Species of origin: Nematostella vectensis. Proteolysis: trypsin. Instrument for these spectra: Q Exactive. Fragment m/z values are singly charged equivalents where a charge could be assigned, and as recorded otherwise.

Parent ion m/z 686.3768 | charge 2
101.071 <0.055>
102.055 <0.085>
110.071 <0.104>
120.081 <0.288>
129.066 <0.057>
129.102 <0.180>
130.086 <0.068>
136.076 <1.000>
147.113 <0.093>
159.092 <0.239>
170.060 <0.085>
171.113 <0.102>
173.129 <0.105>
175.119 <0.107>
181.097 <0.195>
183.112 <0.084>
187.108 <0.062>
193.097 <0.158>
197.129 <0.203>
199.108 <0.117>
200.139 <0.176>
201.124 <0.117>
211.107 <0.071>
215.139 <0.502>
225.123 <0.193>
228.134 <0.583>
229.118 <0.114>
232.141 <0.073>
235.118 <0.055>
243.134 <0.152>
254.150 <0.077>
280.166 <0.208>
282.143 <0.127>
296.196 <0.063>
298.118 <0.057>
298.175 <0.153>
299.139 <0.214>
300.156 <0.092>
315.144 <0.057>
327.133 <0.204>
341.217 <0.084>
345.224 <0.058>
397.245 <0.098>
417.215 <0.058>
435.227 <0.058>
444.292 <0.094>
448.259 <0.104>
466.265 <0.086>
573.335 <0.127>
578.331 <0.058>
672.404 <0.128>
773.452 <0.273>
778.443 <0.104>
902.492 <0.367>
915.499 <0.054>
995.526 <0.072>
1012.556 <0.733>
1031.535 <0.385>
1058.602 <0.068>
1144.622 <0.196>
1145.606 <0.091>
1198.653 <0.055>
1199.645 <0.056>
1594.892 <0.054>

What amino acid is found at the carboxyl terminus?
Arginine [R].

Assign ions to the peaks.
m/z 175.119: y1+ +R
m/z 232.141: y2+ +G
m/z 345.224: y3+ +L
m/z 444.292: y4+ +V
m/z 573.335: y5+ +E
m/z 672.404: y6+ +V
m/z 773.452: y7+ +T
m/z 902.492: y8+ +E
m/z 1031.535: y9+ +E
m/z 1144.622: y10+ +L
m/z 228.134: b2+ +IN
m/z 341.217: b3+ +L
m/z 211.107: b2-NH3+
m/z 200.139: a2+
m/z 102.055: E immonium

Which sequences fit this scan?
1. INLEETVEVLGR - firm